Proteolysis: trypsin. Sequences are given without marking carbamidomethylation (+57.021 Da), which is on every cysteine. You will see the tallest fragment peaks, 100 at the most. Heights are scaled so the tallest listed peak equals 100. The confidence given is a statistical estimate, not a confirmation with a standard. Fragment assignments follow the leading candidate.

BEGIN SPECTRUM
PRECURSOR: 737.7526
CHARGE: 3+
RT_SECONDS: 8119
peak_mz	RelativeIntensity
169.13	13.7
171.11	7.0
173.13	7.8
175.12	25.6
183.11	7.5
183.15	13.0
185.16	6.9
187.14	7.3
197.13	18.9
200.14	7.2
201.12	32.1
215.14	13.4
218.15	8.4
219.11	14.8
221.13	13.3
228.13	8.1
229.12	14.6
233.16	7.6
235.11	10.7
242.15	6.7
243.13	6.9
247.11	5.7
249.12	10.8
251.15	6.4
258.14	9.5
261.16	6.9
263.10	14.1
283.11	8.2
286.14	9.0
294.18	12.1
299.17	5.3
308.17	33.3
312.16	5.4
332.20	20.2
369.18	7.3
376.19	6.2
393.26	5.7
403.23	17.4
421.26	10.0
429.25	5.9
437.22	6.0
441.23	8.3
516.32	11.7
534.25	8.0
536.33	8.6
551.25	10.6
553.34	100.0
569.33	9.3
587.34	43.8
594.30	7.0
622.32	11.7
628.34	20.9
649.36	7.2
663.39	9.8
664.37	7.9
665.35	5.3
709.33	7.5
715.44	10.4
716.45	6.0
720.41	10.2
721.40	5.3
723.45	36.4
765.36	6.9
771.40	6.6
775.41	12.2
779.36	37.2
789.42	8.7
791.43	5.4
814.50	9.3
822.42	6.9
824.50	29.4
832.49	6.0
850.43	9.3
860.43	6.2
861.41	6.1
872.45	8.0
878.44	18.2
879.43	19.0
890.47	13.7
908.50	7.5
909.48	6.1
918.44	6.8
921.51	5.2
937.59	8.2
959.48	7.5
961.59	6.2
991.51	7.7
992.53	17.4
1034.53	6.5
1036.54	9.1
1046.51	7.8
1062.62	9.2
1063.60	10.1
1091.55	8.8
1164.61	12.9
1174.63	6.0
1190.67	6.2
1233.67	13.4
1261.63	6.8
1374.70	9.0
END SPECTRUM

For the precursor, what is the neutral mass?
First m/z − 1.00728, then × 3: 2210.236 Da.

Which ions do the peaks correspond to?
587.34 y5, 715.44 y6, 814.50 y7, 961.59 y8, 1062.62 y9, 1190.67 y10, 171.11 b2, 308.17 b3, 421.26 b4, 649.36 b6, 720.41 b7, 908.50 b9, 258.14 y2-H2O, 569.33 y5-H2O, 789.42 b8-H2O, 890.47 b9-H2O, 1233.67 b12-NH3, 393.26 a4

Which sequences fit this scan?
IGHLLDASTIQTFVKPTLEK [very strong, 99%]
Looks chimeric with: LGEHNIDVLEGNEQFINAAK (3+, m/z 737.70): 218.15 y2, 403.23 y4, 437.22 b4, 516.32 y5, 663.39 y6, 779.36 b7, 878.44 b8, 1034.53 y9, 1091.55 y10